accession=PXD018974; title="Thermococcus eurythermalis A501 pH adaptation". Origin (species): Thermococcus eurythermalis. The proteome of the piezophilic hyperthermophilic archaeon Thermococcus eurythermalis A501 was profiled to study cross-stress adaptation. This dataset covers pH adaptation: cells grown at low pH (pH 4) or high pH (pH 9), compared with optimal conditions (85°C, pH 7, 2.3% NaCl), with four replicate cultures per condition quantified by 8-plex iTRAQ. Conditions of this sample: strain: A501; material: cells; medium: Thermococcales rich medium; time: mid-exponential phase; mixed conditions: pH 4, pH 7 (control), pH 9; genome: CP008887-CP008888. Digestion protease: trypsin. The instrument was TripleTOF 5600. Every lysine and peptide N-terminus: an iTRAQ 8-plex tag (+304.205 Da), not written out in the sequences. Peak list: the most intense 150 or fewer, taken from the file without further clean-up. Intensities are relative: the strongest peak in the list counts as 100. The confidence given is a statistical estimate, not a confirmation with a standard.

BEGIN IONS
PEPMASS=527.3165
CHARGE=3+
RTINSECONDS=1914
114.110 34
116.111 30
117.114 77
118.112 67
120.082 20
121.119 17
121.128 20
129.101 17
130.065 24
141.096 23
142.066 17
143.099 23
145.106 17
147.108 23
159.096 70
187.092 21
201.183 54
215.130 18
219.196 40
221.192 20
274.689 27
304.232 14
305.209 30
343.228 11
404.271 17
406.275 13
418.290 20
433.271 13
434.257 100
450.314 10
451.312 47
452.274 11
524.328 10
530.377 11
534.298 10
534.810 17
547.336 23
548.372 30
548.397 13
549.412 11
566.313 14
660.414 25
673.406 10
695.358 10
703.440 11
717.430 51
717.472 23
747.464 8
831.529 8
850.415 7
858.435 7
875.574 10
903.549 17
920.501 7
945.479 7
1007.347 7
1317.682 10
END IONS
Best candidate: EILGWEPK
Certainty: 99%
PTMs: only the fixed ones
Chemical formula: C60[13C]14H118N16[15N]2O19
Share of listed intensity explained: 46%
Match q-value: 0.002
Source protein: NAD-dependent epimerase/dehydratase domain-containing protein (TEU_03855, A0A097QSV9)
Protein's organism: Thermococcus eurythermalis
Labelled peaks:
b1 434.257
reporter ion 117.114
reporter ion 118.112
b4 717.430
y1 451.312
reporter ion 114.110
intact tag 305.209
reporter ion 116.111
y2 548.372
y2++ 274.689
b3 660.414
b2 547.336
reporter ion 121.119
b5 903.549
a1 406.275
y5 920.501